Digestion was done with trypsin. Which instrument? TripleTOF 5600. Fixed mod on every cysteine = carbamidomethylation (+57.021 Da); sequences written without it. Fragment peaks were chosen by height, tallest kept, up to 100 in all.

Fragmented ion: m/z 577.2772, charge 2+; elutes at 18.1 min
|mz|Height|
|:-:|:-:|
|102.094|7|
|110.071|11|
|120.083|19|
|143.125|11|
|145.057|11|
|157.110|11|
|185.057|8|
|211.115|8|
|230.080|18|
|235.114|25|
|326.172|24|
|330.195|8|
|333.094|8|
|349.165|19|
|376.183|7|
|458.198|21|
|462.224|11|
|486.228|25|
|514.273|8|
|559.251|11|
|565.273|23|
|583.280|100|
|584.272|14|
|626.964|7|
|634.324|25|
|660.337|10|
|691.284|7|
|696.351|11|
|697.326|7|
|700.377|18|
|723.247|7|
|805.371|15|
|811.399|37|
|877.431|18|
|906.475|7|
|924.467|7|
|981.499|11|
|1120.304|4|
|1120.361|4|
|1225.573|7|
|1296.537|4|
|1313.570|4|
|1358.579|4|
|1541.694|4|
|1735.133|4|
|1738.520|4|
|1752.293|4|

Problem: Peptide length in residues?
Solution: 11 residues.

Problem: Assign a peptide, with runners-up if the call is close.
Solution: DGGLDIPHSDK (confidence 0.99)

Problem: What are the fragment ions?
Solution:
| m/z | ion |
|---|---|
| 110.07 | immonium H |
| 230.08 | b3 |
| 326.17 | internal DIP |
| 486.23 | y4 |
| 565.27 | y5-H2O |
| 583.28 | y5 |
| 805.37 | b8 |
| 811.40 | y7 |
| 906.48 | y8-H2O |
| 924.47 | y8 |
| 981.50 | y9 |

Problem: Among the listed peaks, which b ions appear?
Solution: b3 and b8.

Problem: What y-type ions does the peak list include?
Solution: y4, y5, y7, y8 and y9.

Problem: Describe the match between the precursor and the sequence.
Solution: Against the calculated m/z of 577.2778, the error is -1.1 ppm.

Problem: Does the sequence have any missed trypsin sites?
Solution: No.